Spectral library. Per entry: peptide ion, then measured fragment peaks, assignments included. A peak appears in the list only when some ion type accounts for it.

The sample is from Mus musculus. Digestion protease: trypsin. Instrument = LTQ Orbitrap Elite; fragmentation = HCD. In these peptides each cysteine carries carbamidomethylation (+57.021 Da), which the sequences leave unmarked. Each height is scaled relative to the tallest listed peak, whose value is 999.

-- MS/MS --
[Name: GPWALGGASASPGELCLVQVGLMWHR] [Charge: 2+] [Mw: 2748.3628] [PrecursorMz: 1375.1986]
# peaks
159.092 / 272 Imm-W; 175.119 / 711 y1; 284.139 / 165 int PW; 312.178 / 386 y2; 341.161 / 544 b3; 355.177 / 158 int PWA; 384.203 / 371 a4; 385.154 / 213 int ELC-H2O
403.165 / 152 int ELC; 412.199 / 837 b4; 497.287 / 471 a5; 498.260 / 479 y3; 525.282 / 449 b5; 582.302 / 199 b6; 629.290 / 388 y4; 682.366 / 149 a8
692.352 / 229 b8-H2O; 710.361 / 332 b8; 779.376 / 184 b9-H2O; 797.388 / 208 b9; 799.402 / 999 y6; 850.418 / 203 b10-H2O; 868.430 / 220 b10; 898.463 / 802 y7
937.449 / 301 b11-H2O; 955.462 / 364 b11; 1026.529 / 674 y8; 1125.594 / 258 y9; 1126.597 / 303 y9+i; 1366.682 / 460 precursor-NH3^2; 1398.702 / 186 y11; 1399.709 / 293 y11+i
1511.778 / 191 y12; 1512.793 / 325 y12+i; 1794.911 / 584 y15; 1881.937 / 219 y16; 1952.969 / 170 y17; 1953.979 / 246 y17+i
Confidence: good, 90%